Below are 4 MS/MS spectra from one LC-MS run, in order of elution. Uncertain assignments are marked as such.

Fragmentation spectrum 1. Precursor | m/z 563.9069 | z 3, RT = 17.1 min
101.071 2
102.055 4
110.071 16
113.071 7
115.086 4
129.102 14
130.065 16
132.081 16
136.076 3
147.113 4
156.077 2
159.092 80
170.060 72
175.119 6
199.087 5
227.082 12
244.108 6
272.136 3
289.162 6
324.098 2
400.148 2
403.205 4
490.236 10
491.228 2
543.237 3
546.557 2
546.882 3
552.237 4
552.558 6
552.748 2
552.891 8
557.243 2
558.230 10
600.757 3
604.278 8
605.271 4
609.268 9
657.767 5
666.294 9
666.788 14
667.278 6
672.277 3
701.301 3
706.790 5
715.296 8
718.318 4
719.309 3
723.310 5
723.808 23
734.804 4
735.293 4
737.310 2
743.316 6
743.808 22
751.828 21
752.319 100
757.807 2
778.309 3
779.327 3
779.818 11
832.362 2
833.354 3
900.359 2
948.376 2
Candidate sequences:
1. WGNNNRDN[Deamidated]NNSNNR: 0.35
2. WGNNNRDNN[Deamidated]NSNNR: 0.30
3. WGNNNRDNNN[Deamidated]SNNR: 0.15
4. WGNN[Deamidated]NRDNNNSNNR: 0.05
Protein: Heterogeneous nuclear ribonucleoprotein U-like protein 1 (HNRNPUL1, Q9BUJ2)
Marked peaks for the leading candidate:
752.32: y13^2
159.09: imm W
723.81: y12^2
743.81: y13-NH3^2
666.79: y11^2
490.24: y4
558.23: parent-NH3^3
604.28: y5
715.30: y12-NH3^2
244.11: b2
175.12: y1
743.32: y13-H2O^2
289.16: y2
718.32: y6
403.21: y3
833.35: y7
600.76: y10-H2O^2
272.14: y2-NH3
701.30: y6-NH3
948.38: y8
552.75: y9^2

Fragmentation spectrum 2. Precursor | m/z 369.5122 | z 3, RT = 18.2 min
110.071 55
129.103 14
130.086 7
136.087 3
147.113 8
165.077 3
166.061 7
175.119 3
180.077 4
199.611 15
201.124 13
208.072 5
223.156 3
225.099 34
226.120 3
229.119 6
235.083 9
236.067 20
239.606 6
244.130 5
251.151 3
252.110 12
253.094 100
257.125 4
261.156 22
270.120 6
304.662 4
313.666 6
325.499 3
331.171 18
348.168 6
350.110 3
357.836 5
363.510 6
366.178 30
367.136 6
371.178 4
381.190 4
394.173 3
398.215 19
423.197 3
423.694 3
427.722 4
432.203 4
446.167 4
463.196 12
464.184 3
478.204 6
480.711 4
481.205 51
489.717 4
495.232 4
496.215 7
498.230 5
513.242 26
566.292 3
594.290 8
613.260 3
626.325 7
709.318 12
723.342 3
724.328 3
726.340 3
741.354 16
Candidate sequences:
1. DHLDIDHNK: 0.99
Modified residues: none; Protein: Filaggrin (FLG, P20930); Stretches of unproven order: none
Marked peaks:
253.09: b2
110.07: imm H
481.21: b4
225.10: a2
366.18: b3
513.24: y4
261.16: y2
398.22: y3
331.17: y8^3
741.35: y6
199.61: y3^2
129.10: y1-H2O
201.12: internal-LD-CO
709.32: b6
252.11: internal-HN
463.20: b4-H2O
235.08: b2-H2O
594.29: b5
147.11: y1
130.09: y1-NH3
626.33: y5
496.22: y4-NH3
348.17: b3-H2O
367.14: internal-DHN
229.12: internal-LD
313.67: y5^2
363.51: parent-H2O^3
244.13: y2-NH3
427.72: y7^2
480.71: b8^2
257.13: y4^2
371.18: y6^2
381.19: y3-NH3
495.23: y4-H2O
304.66: y5-H2O^2
423.69: b7^2
251.15: internal-HL
223.16: internal-HL-CO
566.29: a5
723.34: y6-H2O
724.33: y6-NH3

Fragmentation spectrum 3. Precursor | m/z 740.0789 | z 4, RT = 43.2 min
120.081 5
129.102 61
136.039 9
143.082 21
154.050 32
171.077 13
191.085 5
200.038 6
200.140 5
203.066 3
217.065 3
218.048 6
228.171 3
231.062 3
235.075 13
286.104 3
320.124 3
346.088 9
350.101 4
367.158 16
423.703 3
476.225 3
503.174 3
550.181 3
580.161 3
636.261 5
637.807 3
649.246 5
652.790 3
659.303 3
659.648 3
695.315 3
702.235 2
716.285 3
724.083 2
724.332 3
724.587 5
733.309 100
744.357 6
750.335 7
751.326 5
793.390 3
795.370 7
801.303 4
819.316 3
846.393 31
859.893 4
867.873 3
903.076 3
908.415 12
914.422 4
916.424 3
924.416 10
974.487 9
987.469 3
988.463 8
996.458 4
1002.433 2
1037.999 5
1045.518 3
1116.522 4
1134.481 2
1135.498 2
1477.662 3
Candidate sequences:
1. SM[Oxidation]DDDFGVVKEEISDDNAKLPC[Carbamidomethyl]FN[Ammonia-loss]GR: 0.70
Marked peaks:
733.31: y6
846.39: y7
367.16: y6^2
171.08: b2-CH4SO
235.08: b2
908.42: y24^3
924.42: y16^2
974.49: y8
346.09: internal-DDD
988.46: y17^2
795.37: y14^2
744.36: y20^3
200.14: internal-AK
120.08: imm F
636.26: y5
1038.00: y18^2
724.59: parent-CH4SO^4+2i
859.89: y15^2
350.10: b3
231.06: internal-DD
819.32: b8-CH4SO
724.33: parent-CH4SO^4+i
580.16: b5
228.17: internal-VK
637.81: y11^2
695.32: y12^2
476.23: y4
203.07: internal-SD
793.39: y21^3
716.29: y6-NH3
217.07: b2-H2O
286.10: b3-CH4SO
320.12: internal-DFG
423.70: y7^2
1045.52: y9
724.08: parent-CH4SO^4

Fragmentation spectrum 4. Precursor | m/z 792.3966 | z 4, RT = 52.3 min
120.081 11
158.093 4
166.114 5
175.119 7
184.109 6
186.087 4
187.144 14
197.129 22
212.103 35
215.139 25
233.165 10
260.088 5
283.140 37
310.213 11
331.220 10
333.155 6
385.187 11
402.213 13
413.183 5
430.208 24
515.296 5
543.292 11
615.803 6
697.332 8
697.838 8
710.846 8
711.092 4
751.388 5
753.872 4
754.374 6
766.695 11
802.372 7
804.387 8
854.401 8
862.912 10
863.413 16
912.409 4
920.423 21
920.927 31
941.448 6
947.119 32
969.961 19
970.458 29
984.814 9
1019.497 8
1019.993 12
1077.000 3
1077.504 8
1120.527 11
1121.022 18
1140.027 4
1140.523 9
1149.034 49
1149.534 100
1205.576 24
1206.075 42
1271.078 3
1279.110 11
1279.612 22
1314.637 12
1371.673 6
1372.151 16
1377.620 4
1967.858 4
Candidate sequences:
1. ITIPNAFIGSDVVDW[Dioxidation]LYHNVEGFTDRR: 0.90
Modified residues: dioxidation on W15; Protein: Segment polarity protein dishevelled homolog DVL-3 (DVL3, Q92997); Stretches of unproven order: I1-T2, P4-N5, H18-E21, G22-D25
Marked peaks:
1149.53: y19^2+i
1149.03: y19^2
1206.08: y20^2+i
283.14: internal-PNA
212.10: internal-PN
947.12: y24^3
920.93: y14^2+i
970.46: y15^2+i
215.14: b2
430.21: internal-PNAF
1205.58: y20^2
1279.61: y21^2+i
197.13: b2-H2O
920.42: y14^2
969.96: y15^2
1121.02: y18^2+i
863.41: y13^2+i
187.14: a2
1019.99: y16^2+i
1314.64: y22^2
120.08: imm F
1120.53: y18^2
310.21: b3-H2O
1279.11: y21^2
543.29: internal-PNAFI
862.91: y13^2
331.22: y2
1140.52: y19-NH3^2
984.81: y25^3
854.40: y13-NH3^2
697.84: y11^2+i
1077.50: y17^2+i
1019.50: y16^2
697.33: y11^2
175.12: y1
754.37: y12^2+i
615.80: y10^2
184.11: internal-PN-CO
333.16: internal-NAF
260.09: internal-GSD
751.39: y6
166.11: y2^2
1140.03: y19-H2O^2
186.09: internal-NA
753.87: y12^2
158.09: y1-NH3
1077.00: y17^2

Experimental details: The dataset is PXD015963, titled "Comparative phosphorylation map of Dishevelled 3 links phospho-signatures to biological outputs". In terms of species, the sample is from Homo sapiens. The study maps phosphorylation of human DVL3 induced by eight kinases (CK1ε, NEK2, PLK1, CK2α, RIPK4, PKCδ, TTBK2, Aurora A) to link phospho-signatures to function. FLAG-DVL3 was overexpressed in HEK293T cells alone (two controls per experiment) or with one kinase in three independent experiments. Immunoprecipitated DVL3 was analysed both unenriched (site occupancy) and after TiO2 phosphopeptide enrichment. Recorded for this sample: strain: HEK293T; material: cells, anti-FLAG immunoprecipitate (DVL3 gel band); genotype: FLAG-DVL3 overexpression; treatment: Aurora A co-expression; extract: TiO2 phosphopeptide enrichment. The proteins underwent trypsin digestion. These are HCD spectra acquired on LTQ Orbitrap Elite.